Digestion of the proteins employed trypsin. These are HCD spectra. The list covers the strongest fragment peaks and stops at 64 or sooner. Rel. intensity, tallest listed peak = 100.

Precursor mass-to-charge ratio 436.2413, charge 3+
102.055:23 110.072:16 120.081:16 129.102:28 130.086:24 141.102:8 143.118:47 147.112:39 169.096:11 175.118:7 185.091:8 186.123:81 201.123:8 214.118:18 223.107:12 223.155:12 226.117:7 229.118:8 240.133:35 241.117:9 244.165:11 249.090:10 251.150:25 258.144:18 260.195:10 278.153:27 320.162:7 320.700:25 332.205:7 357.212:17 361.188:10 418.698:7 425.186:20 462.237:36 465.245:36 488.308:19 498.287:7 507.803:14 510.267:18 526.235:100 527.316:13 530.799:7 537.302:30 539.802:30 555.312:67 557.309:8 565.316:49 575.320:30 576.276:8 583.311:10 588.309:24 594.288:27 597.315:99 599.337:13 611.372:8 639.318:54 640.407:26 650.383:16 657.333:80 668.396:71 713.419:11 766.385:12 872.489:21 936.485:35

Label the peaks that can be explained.
102.055  imm(E)
129.102  y(1)-H2O
130.086  y(1)-NH3
147.112  y(1)
278.153  y(2)
320.162  y(5)++
361.188  y(3)-CH4SO
425.186  y(3)
462.237  y(4)-CH4SO
526.235  y(4)
527.316  a(5)
537.302  b(5)-H2O
555.312  b(5)
565.316  y(10)-CH4SO++
575.320  y(5)-CH4SO
588.309  y(10)-H2O++
597.315  y(10)++
639.318  y(5)
650.383  b(6)-H2O
668.396  b(6)
872.489  y(8)-CH4SO
936.485  y(8)

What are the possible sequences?
IEKPSLLTM[+15.9949]MK (prob. 95%) / IEKPSLLTMM[+15.9949]K (prob. 5%)